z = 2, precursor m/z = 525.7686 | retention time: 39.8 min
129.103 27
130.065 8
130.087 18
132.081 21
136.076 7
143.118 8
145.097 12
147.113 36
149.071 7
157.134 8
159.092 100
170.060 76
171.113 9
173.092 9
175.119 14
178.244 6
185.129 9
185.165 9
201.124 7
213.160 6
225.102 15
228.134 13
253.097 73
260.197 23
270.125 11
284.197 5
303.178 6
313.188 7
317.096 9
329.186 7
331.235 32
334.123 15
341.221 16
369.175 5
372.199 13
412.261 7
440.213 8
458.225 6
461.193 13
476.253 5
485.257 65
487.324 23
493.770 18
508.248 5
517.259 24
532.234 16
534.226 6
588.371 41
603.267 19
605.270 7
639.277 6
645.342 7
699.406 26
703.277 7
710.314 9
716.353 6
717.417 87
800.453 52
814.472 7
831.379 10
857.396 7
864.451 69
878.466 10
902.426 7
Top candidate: WM(ox)ETGVALK (very high, 99%)
Elemental formula: C47H75N11O14S
Monoisotopic mass: 1049.5216 Da
Precursor mass error: +1.0 ppm
Share of listed intensity explained: 55%
Backbone bonds with an ion: 7 of 8
Order not shown by the fragments: G5-V6
Ions assigned: 129.10: y1-H2O | 130.09: y1-NH3 | 143.12: int. VA-CO | 147.11: y1 | 157.13: int. AL-CO | 159.09: W immonium | 171.11: int. VA | 185.13: int. AL | 228.13: int. GVA | 260.20: y2 | 270.13: b2-CH4SO | 284.20: int. VAL | 331.24: y3 | 334.12: b2 | 341.22: int. GVAL | 487.32: y5 | 493.77: precursor-CH4SO^2 | 517.26: precursor-NH3^2 | 588.37: y6 | 699.41: y7-H2O | 717.42: y7 | 800.45: y8-CH4SO | 864.45: y8

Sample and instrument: The sample was obtained from Moorella thermoacetica ATCC 39073. Experimental condition: strain: ATCC 39073. Enzymatic digestion was performed using trypsin. Peptides were fragmented with HCD and the spectra were recorded on Orbitrap Fusion Lumos.